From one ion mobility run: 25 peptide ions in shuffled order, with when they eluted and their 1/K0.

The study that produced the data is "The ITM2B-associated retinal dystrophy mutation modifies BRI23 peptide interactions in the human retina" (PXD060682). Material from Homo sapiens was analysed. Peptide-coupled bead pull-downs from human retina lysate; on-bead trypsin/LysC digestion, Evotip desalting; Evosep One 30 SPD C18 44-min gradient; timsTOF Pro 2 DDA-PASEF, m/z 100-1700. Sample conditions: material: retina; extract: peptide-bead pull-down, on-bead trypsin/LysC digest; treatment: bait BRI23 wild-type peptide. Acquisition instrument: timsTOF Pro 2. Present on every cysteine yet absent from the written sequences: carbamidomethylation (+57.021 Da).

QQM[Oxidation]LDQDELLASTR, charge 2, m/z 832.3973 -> 1/K0 1.090, RT 28.5 min
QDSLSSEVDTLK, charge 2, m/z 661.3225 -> 1/K0 0.996, RT 22.1 min
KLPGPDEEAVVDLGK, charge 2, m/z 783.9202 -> 1/K0 1.039, RT 25.3 min
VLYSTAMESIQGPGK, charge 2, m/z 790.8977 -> 1/K0 1.126, RT 27.2 min
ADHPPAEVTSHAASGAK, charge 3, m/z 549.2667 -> 1/K0 0.863, RT 7.3 min
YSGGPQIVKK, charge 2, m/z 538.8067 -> 1/K0 0.858, RT 8.8 min
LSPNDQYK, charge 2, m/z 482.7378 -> 1/K0 0.798, RT 8.3 min
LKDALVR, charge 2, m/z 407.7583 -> 1/K0 0.785, RT 9.2 min
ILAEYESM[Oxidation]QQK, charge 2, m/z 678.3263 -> 1/K0 0.958, RT 13.2 min
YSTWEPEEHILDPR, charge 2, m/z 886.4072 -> 1/K0 1.135, RT 29.2 min
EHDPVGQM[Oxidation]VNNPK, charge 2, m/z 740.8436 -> 1/K0 0.976, RT 7.5 min
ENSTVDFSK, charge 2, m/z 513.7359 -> 1/K0 0.834, RT 11.0 min
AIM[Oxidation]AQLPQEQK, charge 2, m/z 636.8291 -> 1/K0 0.940, RT 15.1 min
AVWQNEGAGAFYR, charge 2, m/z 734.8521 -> 1/K0 1.000, RT 26.8 min
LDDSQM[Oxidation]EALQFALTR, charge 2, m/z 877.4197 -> 1/K0 1.102, RT 40.7 min
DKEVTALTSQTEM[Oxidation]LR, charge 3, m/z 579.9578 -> 1/K0 0.904, RT 24.8 min
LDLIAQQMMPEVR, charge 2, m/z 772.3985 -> 1/K0 1.030, RT 35.7 min
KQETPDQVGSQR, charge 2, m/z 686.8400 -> 1/K0 0.926, RT 6.0 min
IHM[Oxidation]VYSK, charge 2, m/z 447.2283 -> 1/K0 0.782, RT 5.8 min
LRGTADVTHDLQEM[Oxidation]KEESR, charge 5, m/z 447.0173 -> 1/K0 0.779, RT 21.2 min
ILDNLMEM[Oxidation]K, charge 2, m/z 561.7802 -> 1/K0 0.888, RT 31.2 min
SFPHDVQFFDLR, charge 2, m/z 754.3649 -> 1/K0 1.039, RT 35.6 min
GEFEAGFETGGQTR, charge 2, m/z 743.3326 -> 1/K0 0.976, RT 19.7 min
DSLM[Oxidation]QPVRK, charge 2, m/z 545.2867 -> 1/K0 0.854, RT 7.3 min
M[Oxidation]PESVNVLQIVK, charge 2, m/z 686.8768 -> 1/K0 0.988, RT 35.3 min